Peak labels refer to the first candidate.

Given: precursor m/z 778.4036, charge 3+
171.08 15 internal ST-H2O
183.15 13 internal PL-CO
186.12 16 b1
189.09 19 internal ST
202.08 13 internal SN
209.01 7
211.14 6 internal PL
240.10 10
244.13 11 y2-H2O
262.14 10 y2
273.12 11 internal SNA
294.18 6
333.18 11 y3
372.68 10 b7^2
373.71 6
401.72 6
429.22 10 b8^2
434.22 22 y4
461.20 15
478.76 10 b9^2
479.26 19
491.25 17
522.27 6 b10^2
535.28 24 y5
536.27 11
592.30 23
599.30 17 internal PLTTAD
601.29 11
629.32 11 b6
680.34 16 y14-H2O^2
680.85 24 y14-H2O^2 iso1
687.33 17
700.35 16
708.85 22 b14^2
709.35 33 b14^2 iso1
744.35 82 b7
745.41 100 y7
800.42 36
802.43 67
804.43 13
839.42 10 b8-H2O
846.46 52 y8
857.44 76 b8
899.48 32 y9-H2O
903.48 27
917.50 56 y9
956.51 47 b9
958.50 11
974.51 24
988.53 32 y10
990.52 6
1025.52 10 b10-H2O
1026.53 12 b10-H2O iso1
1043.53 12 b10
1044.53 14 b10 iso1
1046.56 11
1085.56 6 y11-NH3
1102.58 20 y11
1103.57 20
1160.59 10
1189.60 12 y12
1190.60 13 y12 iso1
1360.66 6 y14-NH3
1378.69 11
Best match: [+57.0215]-KADGSLDIVSTSNAATPLTTADK
Certainty: about even, 60%
Alternative assignments: K[+57.0215]ADGSLDIVSTSNAATPLTTADK (less likely, 25%); KAD[+57.0215]GSLDIVSTSNAATPLTTADK (less likely, 5%)
Same sequence; the site is what is uncertain.

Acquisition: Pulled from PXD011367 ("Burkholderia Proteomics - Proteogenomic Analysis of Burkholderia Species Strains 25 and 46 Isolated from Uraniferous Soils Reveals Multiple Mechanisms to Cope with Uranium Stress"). organism=Burkholderia sp. H5.7(2011). The sample: strain: SRS-46; genome: SAMN08567954; material: cells; treatment: uranyl nitrate; dose: 1000 µM uranium; time: 1 day; medium: 4 M medium with 0.04% yeast extract. Enzyme: trypsin. Note that the instrument was Q Exactive.